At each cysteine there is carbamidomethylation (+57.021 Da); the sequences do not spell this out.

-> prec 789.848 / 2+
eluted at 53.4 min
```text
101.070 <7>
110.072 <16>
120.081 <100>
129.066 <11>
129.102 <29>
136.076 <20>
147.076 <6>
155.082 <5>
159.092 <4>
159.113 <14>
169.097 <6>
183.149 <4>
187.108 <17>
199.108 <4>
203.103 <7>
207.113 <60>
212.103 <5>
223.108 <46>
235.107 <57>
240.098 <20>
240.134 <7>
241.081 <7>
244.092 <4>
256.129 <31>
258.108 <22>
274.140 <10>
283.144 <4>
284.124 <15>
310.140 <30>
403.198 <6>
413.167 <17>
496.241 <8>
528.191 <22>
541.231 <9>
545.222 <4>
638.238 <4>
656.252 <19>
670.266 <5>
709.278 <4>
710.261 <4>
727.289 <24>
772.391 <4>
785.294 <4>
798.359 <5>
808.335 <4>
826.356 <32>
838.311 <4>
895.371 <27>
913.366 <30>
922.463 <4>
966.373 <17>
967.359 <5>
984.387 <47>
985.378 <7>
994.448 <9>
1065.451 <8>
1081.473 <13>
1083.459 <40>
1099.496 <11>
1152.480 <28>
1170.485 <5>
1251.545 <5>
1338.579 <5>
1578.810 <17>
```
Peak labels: y2 +FG = 223.108, y3 +S = 310.140, y5 +SV = 496.241, b2 +EQ = 258.108, b5 +PGE = 541.231, b6 +E = 670.266, b7 +D = 785.294, b9 +QA = 984.387, b10 +V = 1083.459, b11 +S = 1170.485, b2-18 = 240.098, b2-17 = 241.081, b9-18 = 966.373, b9-17 = 967.359, b10-18 = 1065.451, b11-18 = 1152.480, b12-18 = 1251.545, b13-18 = 1338.579, PG internal = 155.082, VS-28 internal = 159.113, VS-18 internal = 169.097, VS internal = 187.108, SF-28 internal = 207.113, SF internal = 235.107, DQ internal = 244.092, SVS-18 internal = 256.129, SVS internal = 274.140, PGE internal = 284.124, PGEE internal = 413.167, PGEED internal = 528.191, PGEEDQ internal = 656.252, Q immonium = 101.070, F immonium = 120.081
Sequences that fit:
1. EQPGEEDQAVSVSFG: 99%
Molecular formula: C66H99N17O28
Backbone bonds with an ion: 9 of 14
Order not fixed by the main ion series: E1-Q2, P3-E5, Q8-A9, F14-G15

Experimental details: The sample analysed here came from Mus musculus. The peptides under study were measured in the absence of a protease digestion step. Mass spectrometer: Q Exactive.